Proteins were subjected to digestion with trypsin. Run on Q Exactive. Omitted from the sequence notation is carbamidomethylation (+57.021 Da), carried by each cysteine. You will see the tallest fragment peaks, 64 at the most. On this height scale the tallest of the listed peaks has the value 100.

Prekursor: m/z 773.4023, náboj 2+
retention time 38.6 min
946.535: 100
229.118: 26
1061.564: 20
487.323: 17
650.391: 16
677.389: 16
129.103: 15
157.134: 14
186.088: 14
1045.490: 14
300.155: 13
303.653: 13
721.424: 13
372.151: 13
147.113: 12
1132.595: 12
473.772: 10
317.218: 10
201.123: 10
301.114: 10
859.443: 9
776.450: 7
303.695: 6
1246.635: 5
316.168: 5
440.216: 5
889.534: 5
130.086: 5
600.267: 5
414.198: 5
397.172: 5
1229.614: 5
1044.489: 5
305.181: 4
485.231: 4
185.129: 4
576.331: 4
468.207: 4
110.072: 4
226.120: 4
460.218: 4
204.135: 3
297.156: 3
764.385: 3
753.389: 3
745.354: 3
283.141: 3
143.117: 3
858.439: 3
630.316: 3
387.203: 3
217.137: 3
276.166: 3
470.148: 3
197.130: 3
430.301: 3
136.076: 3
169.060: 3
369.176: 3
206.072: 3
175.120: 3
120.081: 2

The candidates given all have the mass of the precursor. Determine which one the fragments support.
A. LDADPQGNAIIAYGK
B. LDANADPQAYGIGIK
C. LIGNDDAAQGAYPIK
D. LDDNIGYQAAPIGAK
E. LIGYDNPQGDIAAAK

Selected: B, LDANADPQAYGIGIK. Matching b and y ions: 5 for A, 16 for B, 1 for C, 2 for D and 1 for E.

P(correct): 99%
Explained peaks:
| m/z | ion |
|---|---|
| 129.10 | y1-H2O |
| 130.09 | y1-NH3 |
| 136.08 | immonium Y |
| 147.11 | y1 |
| 186.09 | internal AN |
| 201.12 | a2 |
| 226.12 | internal PQ |
| 229.12 | b2 |
| 297.16 | internal PQA |
| 300.16 | b3 |
| 301.11 | internal DAN |
| 317.22 | y3 |
| 372.15 | internal DANA |
| 397.17 | b4-NH3 |
| 414.20 | b4 |
| 430.30 | y4 |
| 460.22 | internal PQAY |
| 468.21 | b5-NH3 |
| 473.77 | y9^2+ |
| 485.23 | b5 |
| 487.32 | y5 |
| 600.27 | b6 |
| 650.39 | y6 |
| 721.42 | y7 |
| 764.39 | parent-H2O^2+ |
| 946.54 | y9 |
| 1061.56 | y10 |
| 1132.60 | y11 |
| 1229.61 | y12-NH3 |
| 1246.64 | y12 |
Further peaks fit a co-eluting peptide: ALDNNELVTGTITGK (2+), giving b2 185.13, y2 204.14, y3 305.18, y6 576.33, y8 776.45, y9 889.53